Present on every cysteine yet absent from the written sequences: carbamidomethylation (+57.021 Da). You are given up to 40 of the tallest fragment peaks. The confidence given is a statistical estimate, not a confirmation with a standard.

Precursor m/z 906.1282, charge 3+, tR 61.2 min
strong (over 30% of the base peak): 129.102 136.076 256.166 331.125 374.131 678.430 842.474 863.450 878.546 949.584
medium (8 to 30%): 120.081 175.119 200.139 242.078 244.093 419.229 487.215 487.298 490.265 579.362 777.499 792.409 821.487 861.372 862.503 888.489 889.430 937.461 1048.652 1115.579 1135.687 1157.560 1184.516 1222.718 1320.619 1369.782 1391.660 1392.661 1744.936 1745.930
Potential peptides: {"(carb)-SENLGQGDKPDYFSSVATVVYLRK": "high, 99%"}
Mods: carbamylation on the N-terminus
Matched intensity: 55%
Bonds covered: 13 of 23
Protein: Replication protein A 70 kDa DNA-binding subunit (RPA1, P27694)
Order taken from the database: S1-N3, G5-K9, P10-D11, Y21-K24
Matched peaks:
579.36 y4
678.43 y5
777.50 y6
878.55 y7
949.58 y8
1048.65 y9
1135.69 y10
1222.72 y11
1369.78 y12
1744.94 y15
1115.58 y20++
374.13 b3
487.22 b4
1184.52 b11
129.10 y1-H2O
200.14 y3-NH3++
242.08 b2-H2O
244.09 internal EN
120.08 immonium F
136.08 immonium Y
1745.93 y15 M+1

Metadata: The origin of the sample is Homo sapiens. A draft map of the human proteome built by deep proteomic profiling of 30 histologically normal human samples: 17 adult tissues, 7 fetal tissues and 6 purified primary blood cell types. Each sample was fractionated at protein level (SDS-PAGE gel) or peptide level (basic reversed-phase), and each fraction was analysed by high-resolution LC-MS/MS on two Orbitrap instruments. Sample details: clinical group: histologically normal; time: adult; material: natural killer cells; extract: basic reversed-phase peptide fractionation; method: basic reversed-phase fractionation, LTQ Orbitrap Elite; fraction: 23. Cleavage enzyme: trypsin. The spectra were recorded with HCD fragmentation.